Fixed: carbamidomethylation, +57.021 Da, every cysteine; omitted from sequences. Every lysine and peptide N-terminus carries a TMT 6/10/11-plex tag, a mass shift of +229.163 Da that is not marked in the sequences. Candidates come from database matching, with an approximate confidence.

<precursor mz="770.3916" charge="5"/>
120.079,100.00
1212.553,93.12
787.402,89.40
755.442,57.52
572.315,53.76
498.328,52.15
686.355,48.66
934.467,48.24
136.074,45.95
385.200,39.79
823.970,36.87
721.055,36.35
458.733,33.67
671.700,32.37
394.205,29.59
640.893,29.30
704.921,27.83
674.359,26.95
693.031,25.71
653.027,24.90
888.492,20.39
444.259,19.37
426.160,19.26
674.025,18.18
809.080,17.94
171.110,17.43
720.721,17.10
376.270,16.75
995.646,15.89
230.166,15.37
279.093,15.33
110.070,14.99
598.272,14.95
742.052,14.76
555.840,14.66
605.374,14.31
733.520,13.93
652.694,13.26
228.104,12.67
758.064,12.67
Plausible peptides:
* DVQNTFYDIVAEFGPM[Oxidation]EHTQAVDYVKK: 0.99
PTMs: oxidation on M16
Chemical formula: C166[13C]12H270N37[15N]3O52S
Calculated mass: 3846.9747 Da
Explained intensity: 77%
Species: Mus musculus
Order not fixed by the main ion series: D1-V2, Y7-D8, I9-E12, P15-M16, Y24-V25
What each peak is:
110.070	Imm-H
120.079	Imm-F
136.074	Imm-Y
171.110	int(VA)
230.166	intact tag
279.093	int(YD)
376.270	y1
426.160	int(FYD)
444.259	b2
498.328	y4++
555.840	y5++
572.315	b3
605.374	y6++
640.893	y7++
674.025	y13+++
674.359	y13+++ M+1
686.355	b4
693.031	y14+++
704.921	y8++
733.520	y2
742.052	y15+++
755.442	y9++
787.402	b5
823.970	y10++
888.492	y11++
934.467	b6
995.646	y4
1212.553	b8

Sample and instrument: The sample was taken from Mus musculus. The peptides result from digestion with trypsin. Recorded with HCD fragmentation (instrument: Orbitrap Exploris 240).